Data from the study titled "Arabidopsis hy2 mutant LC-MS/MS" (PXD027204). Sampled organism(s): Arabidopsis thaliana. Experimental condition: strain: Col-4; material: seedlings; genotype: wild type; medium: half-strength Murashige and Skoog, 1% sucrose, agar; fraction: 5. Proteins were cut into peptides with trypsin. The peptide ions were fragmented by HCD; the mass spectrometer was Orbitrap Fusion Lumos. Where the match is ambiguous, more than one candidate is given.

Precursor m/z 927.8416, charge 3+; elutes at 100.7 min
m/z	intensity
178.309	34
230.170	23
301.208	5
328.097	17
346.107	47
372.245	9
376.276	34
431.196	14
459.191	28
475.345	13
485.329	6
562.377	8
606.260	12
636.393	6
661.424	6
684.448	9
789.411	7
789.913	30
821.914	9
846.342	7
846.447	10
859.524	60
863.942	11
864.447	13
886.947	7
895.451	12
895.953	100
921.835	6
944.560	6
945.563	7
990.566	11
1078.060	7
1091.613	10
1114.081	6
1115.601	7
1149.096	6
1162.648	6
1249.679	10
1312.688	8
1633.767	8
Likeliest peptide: [TMT6plex]-AAIAASLLDASAAEANLGAVGTSEK[TMT6plex] + a sodium ion in place of a proton (+21.982 Da) (site open) (prob. 0.30)
Assigned peaks:
376.276 → y(1)
863.942 → y(16)^2
1078.060 → y(20)^2
1149.096 → y(22)^2
301.208 → b(1)
372.245 → b(2)
485.329 → b(3)
921.835 → precursor-18^3
230.170 → whole tag
864.447 → y(16)^2 13C